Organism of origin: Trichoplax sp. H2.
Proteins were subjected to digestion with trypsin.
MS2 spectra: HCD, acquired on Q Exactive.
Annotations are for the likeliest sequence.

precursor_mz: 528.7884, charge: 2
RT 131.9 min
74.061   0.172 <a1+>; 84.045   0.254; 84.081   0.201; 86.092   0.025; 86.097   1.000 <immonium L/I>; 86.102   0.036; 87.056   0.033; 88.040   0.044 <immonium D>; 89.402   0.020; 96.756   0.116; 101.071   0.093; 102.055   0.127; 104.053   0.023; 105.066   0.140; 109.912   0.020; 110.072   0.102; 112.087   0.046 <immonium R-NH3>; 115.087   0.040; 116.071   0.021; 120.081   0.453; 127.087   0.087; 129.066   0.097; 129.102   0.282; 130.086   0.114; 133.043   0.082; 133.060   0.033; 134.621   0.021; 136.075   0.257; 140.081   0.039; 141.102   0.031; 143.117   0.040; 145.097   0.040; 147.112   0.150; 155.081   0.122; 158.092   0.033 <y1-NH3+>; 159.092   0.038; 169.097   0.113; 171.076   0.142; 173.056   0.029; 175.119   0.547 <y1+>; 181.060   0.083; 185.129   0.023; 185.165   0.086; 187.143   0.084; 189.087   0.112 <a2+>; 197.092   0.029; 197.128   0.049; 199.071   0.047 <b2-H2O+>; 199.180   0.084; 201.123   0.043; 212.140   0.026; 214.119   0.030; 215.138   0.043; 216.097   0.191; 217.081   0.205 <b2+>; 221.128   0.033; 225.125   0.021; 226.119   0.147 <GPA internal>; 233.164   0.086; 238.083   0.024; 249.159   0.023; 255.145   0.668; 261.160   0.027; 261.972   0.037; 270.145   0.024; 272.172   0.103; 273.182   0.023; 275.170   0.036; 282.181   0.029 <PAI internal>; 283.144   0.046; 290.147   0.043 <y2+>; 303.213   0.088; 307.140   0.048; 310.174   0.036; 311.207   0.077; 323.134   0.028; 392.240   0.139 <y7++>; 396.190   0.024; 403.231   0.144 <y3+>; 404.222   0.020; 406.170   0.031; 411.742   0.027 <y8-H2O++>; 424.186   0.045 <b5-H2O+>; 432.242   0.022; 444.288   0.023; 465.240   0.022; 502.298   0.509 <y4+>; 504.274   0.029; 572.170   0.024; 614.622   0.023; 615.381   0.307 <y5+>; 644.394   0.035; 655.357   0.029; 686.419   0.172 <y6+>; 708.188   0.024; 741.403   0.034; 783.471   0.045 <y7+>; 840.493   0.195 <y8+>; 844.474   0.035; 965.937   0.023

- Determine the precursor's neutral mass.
  That works out to 1055.562 Da: (m/z − 1.00728) × 2.

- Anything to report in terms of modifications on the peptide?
  No, none to report.

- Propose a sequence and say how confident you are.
  TDGPAIVIDR (99%)